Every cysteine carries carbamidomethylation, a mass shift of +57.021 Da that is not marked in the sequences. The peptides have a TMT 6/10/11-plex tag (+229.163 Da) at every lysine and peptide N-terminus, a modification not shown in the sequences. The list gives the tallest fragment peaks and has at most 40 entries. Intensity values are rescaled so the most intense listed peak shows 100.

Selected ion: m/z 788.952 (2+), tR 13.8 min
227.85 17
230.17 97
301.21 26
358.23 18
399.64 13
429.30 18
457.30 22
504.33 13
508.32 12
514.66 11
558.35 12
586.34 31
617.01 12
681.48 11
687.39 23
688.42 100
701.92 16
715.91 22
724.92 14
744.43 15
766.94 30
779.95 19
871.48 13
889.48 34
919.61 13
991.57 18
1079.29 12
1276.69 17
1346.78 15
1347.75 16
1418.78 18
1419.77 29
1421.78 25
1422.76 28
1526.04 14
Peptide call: AGVETTTPSKQ
How sure: almost certain
PTMs: only the fixed ones
Elemental formula: C62[13C]8H119N15[15N]2O23
Matched intensity: 55%
Bond coverage: 7 of 10
Neutral mass: 1575.889 Da
Cleavage: one end was not made by the enzyme
Identified fragments: 230.17: whole tag; 301.21: b1+; 358.23: b2+; 429.30: a3+; 457.30: b3+; 504.33: y2+; 558.35: a4+; 586.34: b4+; 687.39: b5+; 688.42: y4+; 779.95: parent-H2O++; 871.48: b7-H2O+; 889.48: b7+; 1276.69: y10+

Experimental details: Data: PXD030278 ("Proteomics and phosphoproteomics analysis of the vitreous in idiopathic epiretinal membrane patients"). organism=Homo sapiens. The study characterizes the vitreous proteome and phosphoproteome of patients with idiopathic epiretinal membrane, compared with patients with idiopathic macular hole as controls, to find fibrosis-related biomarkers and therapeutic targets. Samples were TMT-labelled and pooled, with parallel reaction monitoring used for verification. The sample: material: vitreous humor. Digestion of the proteins employed trypsin. Run on Orbitrap Exploris 480, fragmented with HCD.